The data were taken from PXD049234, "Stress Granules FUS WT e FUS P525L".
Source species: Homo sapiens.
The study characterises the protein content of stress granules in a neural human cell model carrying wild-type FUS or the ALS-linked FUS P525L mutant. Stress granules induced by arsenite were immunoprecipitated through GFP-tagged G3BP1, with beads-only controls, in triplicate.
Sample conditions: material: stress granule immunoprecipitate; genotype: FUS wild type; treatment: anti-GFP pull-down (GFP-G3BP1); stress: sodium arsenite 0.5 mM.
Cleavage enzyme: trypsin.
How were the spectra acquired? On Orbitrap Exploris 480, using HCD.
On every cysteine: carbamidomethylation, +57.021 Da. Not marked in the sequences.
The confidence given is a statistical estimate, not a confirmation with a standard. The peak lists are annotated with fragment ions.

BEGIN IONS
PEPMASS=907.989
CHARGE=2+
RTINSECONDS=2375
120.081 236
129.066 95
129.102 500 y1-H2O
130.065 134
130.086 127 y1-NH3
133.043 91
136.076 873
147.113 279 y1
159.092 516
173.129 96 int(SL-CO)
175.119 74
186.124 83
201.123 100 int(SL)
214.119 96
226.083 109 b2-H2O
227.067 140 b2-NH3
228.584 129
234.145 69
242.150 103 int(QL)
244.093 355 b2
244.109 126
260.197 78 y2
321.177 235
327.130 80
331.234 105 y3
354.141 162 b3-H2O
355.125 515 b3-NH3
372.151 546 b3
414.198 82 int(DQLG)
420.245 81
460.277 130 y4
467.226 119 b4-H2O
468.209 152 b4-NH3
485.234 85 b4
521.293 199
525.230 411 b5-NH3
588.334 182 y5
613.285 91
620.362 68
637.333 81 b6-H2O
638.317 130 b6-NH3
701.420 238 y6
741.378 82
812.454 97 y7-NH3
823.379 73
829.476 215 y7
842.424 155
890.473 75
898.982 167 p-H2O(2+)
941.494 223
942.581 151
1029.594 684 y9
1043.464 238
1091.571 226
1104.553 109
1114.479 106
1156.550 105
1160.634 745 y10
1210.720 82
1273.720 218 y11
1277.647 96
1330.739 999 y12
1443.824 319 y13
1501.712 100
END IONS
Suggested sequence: QDQLGLMSLQLQEALK
Certainty: 99%
Mods: none; Molecular formula: C78H135N21O26S; Monoisotopic mass: 1813.9608 Da; Bonds covered: 13 of 15; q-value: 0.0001; From protein: Centrosomal protein of 128 kDa (CEP128, Q6ZU80); Position in protein: 242-257; Organism: Homo sapiens; Measured neutral mass: 1813.963 Da; Order taken from the database: Q1-D2, S8-L9